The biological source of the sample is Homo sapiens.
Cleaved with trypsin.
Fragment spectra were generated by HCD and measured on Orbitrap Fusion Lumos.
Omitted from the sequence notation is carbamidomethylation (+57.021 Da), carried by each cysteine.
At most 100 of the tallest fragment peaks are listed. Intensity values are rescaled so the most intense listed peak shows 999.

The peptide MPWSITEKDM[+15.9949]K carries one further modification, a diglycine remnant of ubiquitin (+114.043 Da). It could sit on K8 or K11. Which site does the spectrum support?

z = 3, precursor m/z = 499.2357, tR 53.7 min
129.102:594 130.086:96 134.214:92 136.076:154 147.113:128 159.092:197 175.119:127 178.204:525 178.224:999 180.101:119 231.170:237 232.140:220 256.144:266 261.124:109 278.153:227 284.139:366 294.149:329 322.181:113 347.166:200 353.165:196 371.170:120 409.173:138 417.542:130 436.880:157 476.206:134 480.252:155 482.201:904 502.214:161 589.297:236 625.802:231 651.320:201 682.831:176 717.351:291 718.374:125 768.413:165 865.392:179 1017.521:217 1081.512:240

Looking at y1 at 147.113, y2 at 294.149 and y3 at 409.173, the match is with K8, not with K11. Site assignment: K8 (MPWSITEK[+114.0429]DM[+15.9949]K).

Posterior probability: 99%
Peak labels: 147.113 = y1, 294.149 = y2, 409.173 = y3, 651.320 = y4, 1081.512 = y8, 682.831 = y10²⁺, 502.214 = b4, 129.102 = y1-H2O, 130.086 = y1-NH3, 1017.521 = y8-CH4SO, 625.802 = y9-NH3²⁺, 353.165 = PWS-H2O internal, 371.170 = PWS internal, 159.092 = imm. W